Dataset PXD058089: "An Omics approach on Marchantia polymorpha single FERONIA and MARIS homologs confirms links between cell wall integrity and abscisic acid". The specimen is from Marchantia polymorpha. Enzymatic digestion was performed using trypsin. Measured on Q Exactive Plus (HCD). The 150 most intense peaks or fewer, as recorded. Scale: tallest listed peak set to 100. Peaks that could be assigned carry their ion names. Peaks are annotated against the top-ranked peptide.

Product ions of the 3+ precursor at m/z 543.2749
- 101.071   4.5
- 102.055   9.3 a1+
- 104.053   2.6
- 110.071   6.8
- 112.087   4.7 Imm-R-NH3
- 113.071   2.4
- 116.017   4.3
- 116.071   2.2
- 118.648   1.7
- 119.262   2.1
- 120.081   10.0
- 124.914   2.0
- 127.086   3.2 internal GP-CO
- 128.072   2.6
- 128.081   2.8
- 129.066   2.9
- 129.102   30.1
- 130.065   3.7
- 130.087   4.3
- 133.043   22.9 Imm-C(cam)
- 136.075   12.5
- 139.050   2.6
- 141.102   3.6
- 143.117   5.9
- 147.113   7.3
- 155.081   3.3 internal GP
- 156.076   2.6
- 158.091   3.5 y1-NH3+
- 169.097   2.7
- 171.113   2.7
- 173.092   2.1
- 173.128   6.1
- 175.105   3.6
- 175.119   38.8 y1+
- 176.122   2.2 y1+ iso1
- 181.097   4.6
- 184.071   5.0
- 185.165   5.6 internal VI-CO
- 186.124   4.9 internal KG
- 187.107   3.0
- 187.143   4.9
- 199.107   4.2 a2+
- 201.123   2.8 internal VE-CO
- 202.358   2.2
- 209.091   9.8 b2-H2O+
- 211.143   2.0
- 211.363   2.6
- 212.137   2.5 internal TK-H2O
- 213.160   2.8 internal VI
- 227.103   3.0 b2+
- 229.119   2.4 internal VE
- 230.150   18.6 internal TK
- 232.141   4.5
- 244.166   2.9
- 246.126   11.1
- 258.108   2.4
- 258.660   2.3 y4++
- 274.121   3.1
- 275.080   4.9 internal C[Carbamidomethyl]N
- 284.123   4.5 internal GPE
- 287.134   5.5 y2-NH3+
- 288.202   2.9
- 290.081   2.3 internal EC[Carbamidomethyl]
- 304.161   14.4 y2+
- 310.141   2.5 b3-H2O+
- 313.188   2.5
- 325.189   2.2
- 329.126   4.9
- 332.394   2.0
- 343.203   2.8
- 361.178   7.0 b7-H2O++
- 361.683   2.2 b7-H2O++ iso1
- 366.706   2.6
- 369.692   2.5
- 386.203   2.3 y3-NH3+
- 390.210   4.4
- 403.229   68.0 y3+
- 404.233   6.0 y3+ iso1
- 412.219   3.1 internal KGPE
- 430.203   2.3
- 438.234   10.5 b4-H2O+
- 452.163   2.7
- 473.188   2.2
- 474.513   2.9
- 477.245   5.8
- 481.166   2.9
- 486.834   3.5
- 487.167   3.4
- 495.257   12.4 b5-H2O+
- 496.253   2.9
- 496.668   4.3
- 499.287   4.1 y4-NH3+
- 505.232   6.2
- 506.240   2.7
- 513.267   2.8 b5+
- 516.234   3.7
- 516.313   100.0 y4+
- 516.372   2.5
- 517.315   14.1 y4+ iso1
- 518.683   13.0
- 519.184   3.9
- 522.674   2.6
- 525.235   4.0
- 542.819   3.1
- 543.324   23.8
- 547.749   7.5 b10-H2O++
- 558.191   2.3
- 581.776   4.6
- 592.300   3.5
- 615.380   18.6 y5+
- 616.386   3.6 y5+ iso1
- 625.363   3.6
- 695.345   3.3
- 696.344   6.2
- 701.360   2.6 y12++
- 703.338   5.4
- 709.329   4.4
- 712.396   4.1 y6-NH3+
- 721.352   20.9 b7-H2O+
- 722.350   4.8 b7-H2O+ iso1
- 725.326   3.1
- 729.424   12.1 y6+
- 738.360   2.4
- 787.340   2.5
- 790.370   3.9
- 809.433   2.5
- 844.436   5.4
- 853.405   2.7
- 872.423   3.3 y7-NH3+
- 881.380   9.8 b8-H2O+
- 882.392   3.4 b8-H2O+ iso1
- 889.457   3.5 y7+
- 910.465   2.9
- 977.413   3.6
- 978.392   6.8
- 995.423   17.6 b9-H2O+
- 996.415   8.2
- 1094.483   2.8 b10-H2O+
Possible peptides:
1. EPTKGPEC[Carbamidomethyl]NVIVER | secure
Modified residues: carbamidomethylation on C8
Chemical formula: C68H114N20O24S
Calculated mass: 1626.8036 Da
Bond coverage: 9 of 13
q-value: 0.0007
From protein: Profilin (AXG93_2139s1040, A0A176WLP3)
Residues: 103-116
Order not fixed by the main ion series: E1-P2, T3-G5, P6-E7